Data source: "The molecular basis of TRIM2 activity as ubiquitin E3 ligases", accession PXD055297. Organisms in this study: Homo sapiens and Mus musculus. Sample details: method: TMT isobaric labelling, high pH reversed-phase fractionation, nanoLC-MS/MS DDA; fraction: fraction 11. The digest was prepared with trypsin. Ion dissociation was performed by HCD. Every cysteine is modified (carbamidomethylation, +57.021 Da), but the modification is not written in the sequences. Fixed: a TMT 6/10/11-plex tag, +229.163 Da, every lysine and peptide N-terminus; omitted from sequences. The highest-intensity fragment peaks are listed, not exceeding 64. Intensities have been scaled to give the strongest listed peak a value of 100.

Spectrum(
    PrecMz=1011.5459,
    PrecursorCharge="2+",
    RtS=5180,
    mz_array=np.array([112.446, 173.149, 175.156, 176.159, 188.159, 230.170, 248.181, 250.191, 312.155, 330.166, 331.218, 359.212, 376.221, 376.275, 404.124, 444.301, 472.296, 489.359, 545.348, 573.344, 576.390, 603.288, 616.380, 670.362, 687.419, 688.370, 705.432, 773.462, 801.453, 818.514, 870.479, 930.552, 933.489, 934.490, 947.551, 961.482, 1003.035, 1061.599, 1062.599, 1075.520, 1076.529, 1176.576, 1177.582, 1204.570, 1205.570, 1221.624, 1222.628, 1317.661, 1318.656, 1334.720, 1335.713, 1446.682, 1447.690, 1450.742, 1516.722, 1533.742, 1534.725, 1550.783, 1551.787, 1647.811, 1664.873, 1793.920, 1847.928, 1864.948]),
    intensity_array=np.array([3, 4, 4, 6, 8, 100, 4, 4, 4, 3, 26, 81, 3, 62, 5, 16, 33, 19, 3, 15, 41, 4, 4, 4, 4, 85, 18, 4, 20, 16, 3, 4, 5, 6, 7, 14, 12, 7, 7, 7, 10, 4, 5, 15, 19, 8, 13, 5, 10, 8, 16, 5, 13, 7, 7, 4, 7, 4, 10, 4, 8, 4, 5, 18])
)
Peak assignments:
m/z 230.170: tag ion
m/z 688.370: b4
m/z 359.212: b1
m/z 376.275: y1
m/z 576.390: y3
m/z 472.296: b2
m/z 331.218: a1
m/z 801.453: b5
m/z 1205.570: b8 iso1
m/z 489.359: y2
m/z 705.432: y4
m/z 444.301: a2
m/z 818.514: y5
m/z 573.344: b3
m/z 1204.570: b8
m/z 961.482: b6
m/z 1003.035: p-NH3^2+
m/z 1334.720: y9
m/z 1221.624: y8
m/z 1062.599: y7 iso1
m/z 1075.520: b7
m/z 947.551: y6
m/z 1061.599: y7
m/z 934.490: a6 iso1
m/z 1317.661: b9
m/z 1177.582: a8 iso1
m/z 933.489: a6
m/z 1446.682: b10
m/z 404.124: int CNE
m/z 1550.783: y11
m/z 1533.742: b11
m/z 687.419: y4-H2O
m/z 1176.576: a8
m/z 773.462: a5
m/z 670.362: b4-H2O
m/z 312.155: int ITD-H2O
m/z 545.348: a3
m/z 330.166: int ITD
Best hit: EITDLCNELESLK (confidence 99%)
Modified residues: only the fixed ones
Precursor mass error: +0.8 ppm
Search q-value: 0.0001